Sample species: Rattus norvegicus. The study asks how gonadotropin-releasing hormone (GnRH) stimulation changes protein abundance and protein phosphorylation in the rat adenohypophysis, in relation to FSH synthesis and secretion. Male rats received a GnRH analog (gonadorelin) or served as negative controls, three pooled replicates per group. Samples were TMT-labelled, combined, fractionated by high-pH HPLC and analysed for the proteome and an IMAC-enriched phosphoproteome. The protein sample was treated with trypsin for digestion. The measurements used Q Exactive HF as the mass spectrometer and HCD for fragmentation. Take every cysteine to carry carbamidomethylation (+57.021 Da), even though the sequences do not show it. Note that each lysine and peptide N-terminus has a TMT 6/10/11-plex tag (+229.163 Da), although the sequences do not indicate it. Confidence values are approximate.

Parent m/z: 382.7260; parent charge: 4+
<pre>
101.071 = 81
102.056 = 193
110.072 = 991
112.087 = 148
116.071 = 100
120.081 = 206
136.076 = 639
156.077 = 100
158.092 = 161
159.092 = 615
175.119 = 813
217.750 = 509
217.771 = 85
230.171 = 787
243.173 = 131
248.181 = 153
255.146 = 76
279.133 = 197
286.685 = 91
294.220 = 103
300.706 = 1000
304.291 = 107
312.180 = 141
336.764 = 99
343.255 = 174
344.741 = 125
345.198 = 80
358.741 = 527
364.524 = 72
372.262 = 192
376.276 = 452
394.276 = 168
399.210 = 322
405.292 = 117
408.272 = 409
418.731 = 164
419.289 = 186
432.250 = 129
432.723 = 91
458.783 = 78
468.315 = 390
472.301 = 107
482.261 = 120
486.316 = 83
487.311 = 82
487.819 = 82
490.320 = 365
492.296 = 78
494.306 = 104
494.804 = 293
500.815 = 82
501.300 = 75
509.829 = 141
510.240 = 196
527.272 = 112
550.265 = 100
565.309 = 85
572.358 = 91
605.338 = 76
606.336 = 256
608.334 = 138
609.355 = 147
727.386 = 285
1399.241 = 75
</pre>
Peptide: KEVWQSHR - confident
Chemical formula: C63[13C]8H112N18[15N]2O17
Calculated monoisotopic mass: 1526.8723 Da
Bonds covered: 7 of 7
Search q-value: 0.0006
Peak identities: {"imm H": 110.072, "y_1": 175.119, "intact tag": 230.171, "imm W": 159.092, "b_2²⁺": 358.741, "b_3²⁺": 408.272, "y_3": 399.210, "y_4-NH3": 510.240, "imm E": 102.056, "y_1-NH3": 158.092, "imm R-NH3": 112.087, "y_2": 312.180, "y_4": 527.272, "b_1²⁺": 294.220, "imm Q": 101.071}